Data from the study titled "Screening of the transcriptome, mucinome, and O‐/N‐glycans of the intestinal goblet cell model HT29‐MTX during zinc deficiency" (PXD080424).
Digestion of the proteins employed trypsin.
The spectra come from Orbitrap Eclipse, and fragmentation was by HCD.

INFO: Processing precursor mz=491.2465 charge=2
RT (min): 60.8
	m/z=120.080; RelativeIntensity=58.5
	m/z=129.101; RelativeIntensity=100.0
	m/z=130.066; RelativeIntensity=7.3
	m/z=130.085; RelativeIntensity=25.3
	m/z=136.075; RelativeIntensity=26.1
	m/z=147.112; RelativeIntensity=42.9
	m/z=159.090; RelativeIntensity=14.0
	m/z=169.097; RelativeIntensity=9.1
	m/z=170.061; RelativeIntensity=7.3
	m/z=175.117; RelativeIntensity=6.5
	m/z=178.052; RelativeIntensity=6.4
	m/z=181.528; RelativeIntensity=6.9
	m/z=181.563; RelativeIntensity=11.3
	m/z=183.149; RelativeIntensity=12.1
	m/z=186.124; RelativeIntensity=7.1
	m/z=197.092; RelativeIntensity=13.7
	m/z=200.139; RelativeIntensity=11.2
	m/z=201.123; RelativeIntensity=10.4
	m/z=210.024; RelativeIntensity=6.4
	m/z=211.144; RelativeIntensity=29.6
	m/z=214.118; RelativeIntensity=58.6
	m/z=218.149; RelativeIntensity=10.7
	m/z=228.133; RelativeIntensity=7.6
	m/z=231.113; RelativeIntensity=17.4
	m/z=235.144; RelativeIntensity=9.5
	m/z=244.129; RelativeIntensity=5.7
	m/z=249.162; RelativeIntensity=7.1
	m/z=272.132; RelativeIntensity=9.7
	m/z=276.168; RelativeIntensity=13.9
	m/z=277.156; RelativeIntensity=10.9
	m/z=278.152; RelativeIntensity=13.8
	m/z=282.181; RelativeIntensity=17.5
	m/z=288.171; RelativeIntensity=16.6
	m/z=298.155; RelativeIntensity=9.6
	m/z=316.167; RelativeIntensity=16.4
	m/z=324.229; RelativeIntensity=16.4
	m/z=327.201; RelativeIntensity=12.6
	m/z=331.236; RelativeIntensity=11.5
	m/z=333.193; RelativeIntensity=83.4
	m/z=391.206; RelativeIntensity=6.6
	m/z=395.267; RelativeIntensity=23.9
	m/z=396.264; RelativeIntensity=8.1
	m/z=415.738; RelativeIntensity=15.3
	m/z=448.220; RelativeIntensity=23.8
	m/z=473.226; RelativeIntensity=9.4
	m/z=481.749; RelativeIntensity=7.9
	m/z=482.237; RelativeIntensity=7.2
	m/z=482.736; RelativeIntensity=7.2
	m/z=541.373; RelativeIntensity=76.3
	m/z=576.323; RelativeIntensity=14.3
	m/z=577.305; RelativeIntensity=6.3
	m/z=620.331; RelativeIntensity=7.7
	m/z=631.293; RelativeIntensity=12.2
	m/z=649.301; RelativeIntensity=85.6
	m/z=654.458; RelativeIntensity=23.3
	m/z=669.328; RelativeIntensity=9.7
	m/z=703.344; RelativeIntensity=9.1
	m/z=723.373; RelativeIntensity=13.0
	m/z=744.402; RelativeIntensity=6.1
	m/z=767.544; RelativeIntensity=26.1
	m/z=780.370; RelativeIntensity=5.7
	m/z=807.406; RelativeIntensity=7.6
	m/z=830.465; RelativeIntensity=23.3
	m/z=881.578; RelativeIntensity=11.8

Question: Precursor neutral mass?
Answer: 980.478 Da, which is the difference m/z − 1.00728 multiplied by 2.

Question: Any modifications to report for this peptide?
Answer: Modified: yes (cyclisation to pyroglutamate on the N-terminus).

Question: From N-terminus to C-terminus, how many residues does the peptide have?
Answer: Length: 7 residues.

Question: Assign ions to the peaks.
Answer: y1 +K (147.112) | y2 +W (333.193) | y3 +D (448.220) | y4 +K (576.323) | y5 +F (723.373) | b5 (649.301) | y1-18 (129.101) | y1-17 (130.085) | y2-17 (316.167) | b5-18 (631.293) | a2 (231.113) | precursor-18^2 (482.237) | precursor-17^2 (482.736) | F immonium (120.080) | W immonium (159.090)

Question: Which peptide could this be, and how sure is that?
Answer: (pyro)-QFFKDWK
Confidence in the match: 0.99

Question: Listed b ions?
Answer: b5.

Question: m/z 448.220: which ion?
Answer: The ion y3 accounts for m/z 448.220: the last 3 residues (DWK), charge 1+.